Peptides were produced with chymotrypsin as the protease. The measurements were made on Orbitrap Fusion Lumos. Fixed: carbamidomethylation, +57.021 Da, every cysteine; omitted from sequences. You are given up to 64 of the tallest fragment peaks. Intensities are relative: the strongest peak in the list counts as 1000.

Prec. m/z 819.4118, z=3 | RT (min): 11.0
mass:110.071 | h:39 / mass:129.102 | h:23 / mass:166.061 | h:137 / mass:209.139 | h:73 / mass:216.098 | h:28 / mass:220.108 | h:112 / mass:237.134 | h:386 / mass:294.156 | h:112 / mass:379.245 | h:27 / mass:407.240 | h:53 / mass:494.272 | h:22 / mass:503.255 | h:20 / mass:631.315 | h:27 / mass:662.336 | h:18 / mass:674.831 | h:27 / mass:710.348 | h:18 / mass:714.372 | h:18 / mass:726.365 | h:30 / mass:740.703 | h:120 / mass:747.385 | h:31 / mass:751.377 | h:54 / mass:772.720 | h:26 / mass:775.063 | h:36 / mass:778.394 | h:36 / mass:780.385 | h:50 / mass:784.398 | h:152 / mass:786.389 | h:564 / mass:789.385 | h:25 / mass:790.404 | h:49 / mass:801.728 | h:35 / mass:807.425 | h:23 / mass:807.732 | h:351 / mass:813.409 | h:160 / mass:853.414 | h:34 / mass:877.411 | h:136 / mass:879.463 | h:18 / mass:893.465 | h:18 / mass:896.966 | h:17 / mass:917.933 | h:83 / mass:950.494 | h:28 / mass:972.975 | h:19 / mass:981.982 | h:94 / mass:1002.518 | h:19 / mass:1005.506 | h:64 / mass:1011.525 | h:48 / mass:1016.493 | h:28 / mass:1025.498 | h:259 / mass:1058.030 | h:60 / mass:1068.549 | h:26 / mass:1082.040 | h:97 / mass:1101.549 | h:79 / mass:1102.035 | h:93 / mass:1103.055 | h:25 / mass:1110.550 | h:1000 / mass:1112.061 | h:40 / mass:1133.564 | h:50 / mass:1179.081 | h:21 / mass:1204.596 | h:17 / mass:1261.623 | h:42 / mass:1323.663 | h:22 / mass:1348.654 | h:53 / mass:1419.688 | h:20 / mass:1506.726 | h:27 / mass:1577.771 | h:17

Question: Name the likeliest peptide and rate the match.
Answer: VHGLSKEQASASGAQKGRTQGGSQS
Reliability: near certain

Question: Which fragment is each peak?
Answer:
- H immonium, 110.07
- a2, 209.14
- y2-H2O, 216.10
- b2, 237.13
- b3, 294.16
- a4, 379.25
- b4, 407.24
- b5, 494.27
- y10(2+), 503.26
- y13(2+), 631.32
- b14(2+), 662.34
- y14(2+), 674.83
- y15(2+), 710.35
- b15(2+), 726.37
- y23(3+), 740.70
- y17-H2O(2+), 780.39
- y24(3+), 786.39
- y17(2+), 789.39
- b16(2+), 790.40
- p-H2O(3+), 813.41
- y18(2+), 853.41
- y9, 877.41
- b8, 879.46
- b18(2+), 896.97
- y19(2+), 917.93
- y20-H2O(2+), 972.98
- y20(2+), 981.98
- b20-H2O(2+), 1002.52
- y10, 1005.51
- b20(2+), 1011.53
- y21-H2O(2+), 1016.49
- y21(2+), 1025.50
- b22(2+), 1068.55
- y22(2+), 1082.04
- y23-H2O(2+), 1101.55
- y23-NH3(2+), 1102.04
- b23-H2O(2+), 1103.06
- y23(2+), 1110.55
- b23(2+), 1112.06
- y11, 1133.56
- y24(2+), 1179.08
- y12, 1204.60
- y13, 1261.62
- b14, 1323.66
- y14, 1348.65
- y15, 1419.69
- y16, 1506.73
- y17, 1577.77